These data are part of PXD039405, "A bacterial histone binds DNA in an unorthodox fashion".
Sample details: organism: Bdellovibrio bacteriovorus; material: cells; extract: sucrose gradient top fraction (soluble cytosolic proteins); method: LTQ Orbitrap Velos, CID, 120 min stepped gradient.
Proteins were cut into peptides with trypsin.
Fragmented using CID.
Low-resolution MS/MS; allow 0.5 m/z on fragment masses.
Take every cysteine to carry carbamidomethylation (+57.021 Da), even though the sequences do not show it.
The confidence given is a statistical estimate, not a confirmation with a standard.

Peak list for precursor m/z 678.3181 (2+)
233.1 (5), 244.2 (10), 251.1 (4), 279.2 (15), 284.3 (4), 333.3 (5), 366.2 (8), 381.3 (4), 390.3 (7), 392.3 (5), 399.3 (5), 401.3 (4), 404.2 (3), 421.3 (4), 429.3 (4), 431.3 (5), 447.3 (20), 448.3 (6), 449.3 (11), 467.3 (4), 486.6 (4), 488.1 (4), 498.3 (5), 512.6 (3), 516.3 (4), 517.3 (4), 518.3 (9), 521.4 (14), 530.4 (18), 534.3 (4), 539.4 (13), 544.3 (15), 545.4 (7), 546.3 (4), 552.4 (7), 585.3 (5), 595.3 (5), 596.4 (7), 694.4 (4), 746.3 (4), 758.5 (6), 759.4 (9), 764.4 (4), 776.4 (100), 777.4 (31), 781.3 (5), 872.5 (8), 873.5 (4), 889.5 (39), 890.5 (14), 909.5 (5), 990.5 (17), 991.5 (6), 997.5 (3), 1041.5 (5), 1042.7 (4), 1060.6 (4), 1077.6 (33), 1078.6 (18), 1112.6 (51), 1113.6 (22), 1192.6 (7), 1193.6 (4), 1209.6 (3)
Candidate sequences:
1. YDSTLNSGAGGWK [almost certain, 99%]
PTMs: none; Elemental formula: C59H86N16O21; Precursor mass error: +4.6 ppm; Share of listed intensity explained: 65%; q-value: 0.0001; From protein: Cell wall surface anchor family protein (Bd2439, Q6MKF5); Residues: 385-397; Taxon: Bdellovibrio bacteriovorus; Precursor neutral mass: 1354.622 Da; Residues whose order the peaks leave open: Y1-D2
Fragment ions:
333.3  y2
390.3  y3
447.3  y4
518.3  y5
776.4  y8
889.5  y9
990.5  y10
1077.6  y11
539.4  y11^2
279.2  b2
366.2  b3
467.3  b4
694.4  b6
781.3  b7
909.5  b9
1209.6  b12
429.3  y4-18
758.5  y8-18
759.4  y8-17
872.5  y9-17
1060.6  y11-17
530.4  y11-18^2
449.3  b4-18
764.4  b7-17
251.1  a2
552.4  a5
448.3  y4+i
777.4  y8+i
873.5  y9-17+i
890.5  y9+i
991.5  y10+i
1078.6  y11+i